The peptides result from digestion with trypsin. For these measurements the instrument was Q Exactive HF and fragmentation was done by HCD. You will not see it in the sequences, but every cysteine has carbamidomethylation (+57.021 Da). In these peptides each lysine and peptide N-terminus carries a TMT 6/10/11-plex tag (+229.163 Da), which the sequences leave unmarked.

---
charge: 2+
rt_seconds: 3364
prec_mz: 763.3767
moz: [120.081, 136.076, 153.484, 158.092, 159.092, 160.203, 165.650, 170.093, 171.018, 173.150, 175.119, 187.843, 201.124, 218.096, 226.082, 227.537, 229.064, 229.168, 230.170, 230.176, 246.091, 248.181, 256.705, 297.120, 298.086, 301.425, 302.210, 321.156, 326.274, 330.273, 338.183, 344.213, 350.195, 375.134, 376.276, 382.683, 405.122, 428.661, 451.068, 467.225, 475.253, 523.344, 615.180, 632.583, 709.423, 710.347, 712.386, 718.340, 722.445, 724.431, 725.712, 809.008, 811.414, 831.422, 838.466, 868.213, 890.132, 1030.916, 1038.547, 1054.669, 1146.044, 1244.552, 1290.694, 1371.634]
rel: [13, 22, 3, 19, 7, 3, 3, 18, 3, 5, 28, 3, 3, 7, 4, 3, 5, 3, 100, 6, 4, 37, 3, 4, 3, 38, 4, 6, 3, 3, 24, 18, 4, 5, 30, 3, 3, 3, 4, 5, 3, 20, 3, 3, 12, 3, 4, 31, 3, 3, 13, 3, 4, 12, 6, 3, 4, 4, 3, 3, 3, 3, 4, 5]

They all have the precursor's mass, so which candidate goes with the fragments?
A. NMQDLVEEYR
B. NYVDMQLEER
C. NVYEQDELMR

NMQDLVEEYR, option A.

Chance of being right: 0.90
Fragment annotation: 230.170 (whole tag), 718.340 (b(4)), 175.119 (y(1)), 338.183 (y(2)), 136.076 (imm(Y)), 158.092 (y(1)-NH3), 344.213 (b(1)), 831.422 (b(5)), 321.156 (y(2)-NH3), 467.225 (y(3)), 375.134 (internal MQD), 475.253 (b(2))